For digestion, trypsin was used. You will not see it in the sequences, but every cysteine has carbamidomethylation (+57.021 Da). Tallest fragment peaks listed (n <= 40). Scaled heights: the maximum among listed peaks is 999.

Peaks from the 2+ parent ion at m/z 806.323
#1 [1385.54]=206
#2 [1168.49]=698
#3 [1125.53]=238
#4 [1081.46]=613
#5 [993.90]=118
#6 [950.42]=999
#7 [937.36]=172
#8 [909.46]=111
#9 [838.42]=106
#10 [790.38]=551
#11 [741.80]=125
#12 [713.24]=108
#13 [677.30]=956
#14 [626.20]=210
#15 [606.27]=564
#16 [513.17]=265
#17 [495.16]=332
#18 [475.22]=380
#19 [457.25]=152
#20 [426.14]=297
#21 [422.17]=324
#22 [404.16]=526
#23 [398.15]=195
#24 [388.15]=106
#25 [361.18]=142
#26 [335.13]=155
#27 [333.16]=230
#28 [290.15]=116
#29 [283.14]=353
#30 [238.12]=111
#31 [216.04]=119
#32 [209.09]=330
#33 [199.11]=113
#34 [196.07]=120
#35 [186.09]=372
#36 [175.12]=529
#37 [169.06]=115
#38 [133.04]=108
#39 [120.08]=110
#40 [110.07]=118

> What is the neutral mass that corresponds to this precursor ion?
M = (m/z − 1.00728) × 2 = 1610.631 Da.

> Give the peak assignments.
950.42 y(8)
677.30 y(6)
1168.49 y(10)
1081.46 y(9)
606.27 y(5)
790.38 y(7)
175.12 y(1)
475.22 y(4)
186.09 int NA
209.09 b(2)-H2O
426.14 b(4)-H2O
513.17 b(5)-H2O
1385.54 y(12)
361.18 y(3)
741.80 y(13)++
290.15 y(2)
199.11 a(2)
133.04 immonium C(cam)

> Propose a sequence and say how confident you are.
EPGCSMCLAMNADR - 99%

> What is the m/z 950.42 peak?
Ion y(8) is the peak at m/z 950.42: the last 8 residues (CLAMNADR), charge 1+.